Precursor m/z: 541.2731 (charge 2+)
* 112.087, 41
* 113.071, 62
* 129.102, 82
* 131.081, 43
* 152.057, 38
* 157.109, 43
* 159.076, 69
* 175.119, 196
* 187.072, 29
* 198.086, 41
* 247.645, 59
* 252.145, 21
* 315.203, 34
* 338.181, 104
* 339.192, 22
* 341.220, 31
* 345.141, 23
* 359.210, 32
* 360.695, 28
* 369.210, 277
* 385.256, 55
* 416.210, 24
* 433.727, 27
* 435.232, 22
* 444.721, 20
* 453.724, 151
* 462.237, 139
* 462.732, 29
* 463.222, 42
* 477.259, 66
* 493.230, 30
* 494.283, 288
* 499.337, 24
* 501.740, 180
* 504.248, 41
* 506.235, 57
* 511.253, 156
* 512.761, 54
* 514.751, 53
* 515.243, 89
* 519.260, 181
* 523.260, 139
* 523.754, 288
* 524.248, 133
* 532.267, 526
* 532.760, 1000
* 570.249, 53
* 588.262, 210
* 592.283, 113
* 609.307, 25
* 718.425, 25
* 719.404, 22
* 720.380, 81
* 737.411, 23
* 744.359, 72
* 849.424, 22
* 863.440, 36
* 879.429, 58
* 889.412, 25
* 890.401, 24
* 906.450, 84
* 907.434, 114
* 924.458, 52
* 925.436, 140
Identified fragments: y1 175.119 | y2 338.181 | y3 494.283 | y4 609.307 | y5 737.411 | y5^2+ 369.210 | y6^2+ 433.727 | y7^2+ 462.237 | y8^2+ 512.761 | b2 159.076 | b4 345.141 | b6 588.262 | b7 744.359 | b8 907.434 | y1-H2O 157.109 | y3-NH3 477.259 | y4-NH3 592.283 | y5-NH3 720.380 | y5-NH3^2+ 360.695 | y6-NH3 849.424 | y7-NH3 906.450 | y7-NH3^2+ 453.724 | y8-NH3^2+ 504.248 | b3-H2O 198.086 | b6-H2O 570.249 | b8-H2O 889.412 | b8-NH3 890.401 | a2 131.081 | a8 879.429 | parent-H2O^2+ 532.267 | parent-NH3^2+ 532.760 | internal GE 187.072 | imm(R-NH3) 112.087
Candidate: GTGEKDRYR - 0.99
Molecular formula: C44H72N16O16 | Monoisotopic mass: 1080.5312 Da | Error: +0.4 ppm | Matched intensity: 65% | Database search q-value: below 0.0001 | Organism: Akkermansia muciniphila | Neutral mass: 1080.532 Da

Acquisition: The biological material was derived from Akkermansia muciniphila ATCC BAA-835. Peptides were generated by digestion with trypsin. Instrument = Orbitrap Exploris 480; fragmentation = HCD.